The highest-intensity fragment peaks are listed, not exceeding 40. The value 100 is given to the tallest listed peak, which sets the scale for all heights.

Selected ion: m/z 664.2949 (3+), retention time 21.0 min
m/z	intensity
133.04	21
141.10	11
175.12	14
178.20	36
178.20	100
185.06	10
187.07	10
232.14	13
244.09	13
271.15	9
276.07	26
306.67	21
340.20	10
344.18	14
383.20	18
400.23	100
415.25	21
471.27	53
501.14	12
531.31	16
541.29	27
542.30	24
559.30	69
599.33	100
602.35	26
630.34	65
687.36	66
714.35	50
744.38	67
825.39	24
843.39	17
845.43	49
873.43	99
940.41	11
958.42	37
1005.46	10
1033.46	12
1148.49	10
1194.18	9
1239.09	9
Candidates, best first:
- (+229.16)-GGAGSAGGEC(+57.02)DEDGAAPAGR	0.99
Molecular formula: C74[13C]4H124N25[15N]O33S | Calculated monoisotopic mass: 1989.8649 Da | Precursor error: -1.0 ppm | Intensity explained: 82% | Bond coverage: 15 of 19 | Observed mass: 1989.863 Da
Fragment annotation:
133.04	imm C(cam)
175.12	y1+
187.07	internal GE
232.14	y2+
244.09	internal GGE
276.07	internal C(+57.02)D
383.20	y4-NH3+
400.23	y4+
415.25	b3+
471.27	y5+
531.31	a5+
541.29	b5-H2O+
542.30	y6+
559.30	b5+
599.33	y7+
602.35	a6+
630.34	b6+
687.36	b7+
714.35	y8+
744.38	b8+
825.39	y9-H2O+
843.39	y9+
845.43	a9+
873.43	b9+
940.41	y10-H2O+
958.42	y10+
1005.46	a10+
1033.46	b10+
1148.49	b11+

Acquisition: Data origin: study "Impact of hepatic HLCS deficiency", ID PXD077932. This one is from Mus musculus. The sample: run type: fraction series; material: liver; genotype: Hlcs floxed; time: 24 h fasted; tmt mix: eGFP-injected control and iCre-injected Hlcs liver knockout; fraction: 24. For digestion, trypsin was used. The instrument in this experiment was Orbitrap Fusion Lumos; ions were fragmented by HCD.